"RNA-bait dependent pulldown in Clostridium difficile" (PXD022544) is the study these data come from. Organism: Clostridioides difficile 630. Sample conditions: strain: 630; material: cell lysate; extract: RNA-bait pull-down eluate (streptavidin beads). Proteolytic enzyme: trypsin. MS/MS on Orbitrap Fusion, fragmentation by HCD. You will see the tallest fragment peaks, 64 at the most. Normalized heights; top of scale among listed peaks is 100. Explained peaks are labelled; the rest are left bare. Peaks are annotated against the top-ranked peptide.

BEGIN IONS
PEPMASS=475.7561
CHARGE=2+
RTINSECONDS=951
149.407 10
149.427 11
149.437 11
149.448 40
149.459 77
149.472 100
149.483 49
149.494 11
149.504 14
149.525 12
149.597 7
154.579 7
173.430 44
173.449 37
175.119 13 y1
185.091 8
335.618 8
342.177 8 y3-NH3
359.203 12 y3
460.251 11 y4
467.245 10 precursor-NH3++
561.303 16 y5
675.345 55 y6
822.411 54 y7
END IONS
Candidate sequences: {"KFNTTPSR": "very strong, 99%"}
Theoretical neutral mass: 949.4981 Da | Share of listed intensity explained: 29% | Bonds covered: 6 of 7 | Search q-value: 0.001 | Observed mass: 949.498 Da